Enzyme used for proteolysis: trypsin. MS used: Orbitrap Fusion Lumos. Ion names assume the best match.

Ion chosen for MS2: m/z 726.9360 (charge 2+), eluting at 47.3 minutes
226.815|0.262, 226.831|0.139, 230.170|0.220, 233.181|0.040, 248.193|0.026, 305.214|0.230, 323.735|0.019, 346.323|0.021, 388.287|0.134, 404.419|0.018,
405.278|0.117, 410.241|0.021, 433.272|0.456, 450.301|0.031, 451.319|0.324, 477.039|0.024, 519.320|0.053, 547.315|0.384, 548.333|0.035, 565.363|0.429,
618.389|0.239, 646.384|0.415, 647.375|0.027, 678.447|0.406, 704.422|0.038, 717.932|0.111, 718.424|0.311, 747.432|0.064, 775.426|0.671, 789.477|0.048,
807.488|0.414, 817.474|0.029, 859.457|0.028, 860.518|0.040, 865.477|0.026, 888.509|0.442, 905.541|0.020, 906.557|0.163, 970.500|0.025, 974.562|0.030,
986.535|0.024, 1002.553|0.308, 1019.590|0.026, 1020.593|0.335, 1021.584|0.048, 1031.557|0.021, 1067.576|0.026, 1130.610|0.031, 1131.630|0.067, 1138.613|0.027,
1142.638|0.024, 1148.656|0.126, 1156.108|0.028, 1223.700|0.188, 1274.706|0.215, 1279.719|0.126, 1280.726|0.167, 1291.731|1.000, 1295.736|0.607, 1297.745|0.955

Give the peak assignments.
451.319 = y1 +K[TMTpro], 565.363 = y2 +N, 678.447 = y3 +L, 807.488 = y4 +E, 906.557 = y5 +V, 1020.593 = y6 +N, 433.272 = b1 +[TMTpro]-Q, 547.315 = b2 +N, 646.384 = b3 +V, 775.426 = b4 +E, 888.509 = b5 +L, 1002.553 = b6 +N, 548.333 = y2-NH3, 789.477 = y4-H2O, 405.278 = a1, 519.320 = a2, 618.389 = a3, 747.432 = a4, 860.518 = a5, 974.562 = a6, 717.932 = prec-H2O++, 718.424 = prec-NH3++, 305.214 = intact tag

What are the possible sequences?
1) [TMTpro]-QNVELNK[TMTpro] (prob. 99%)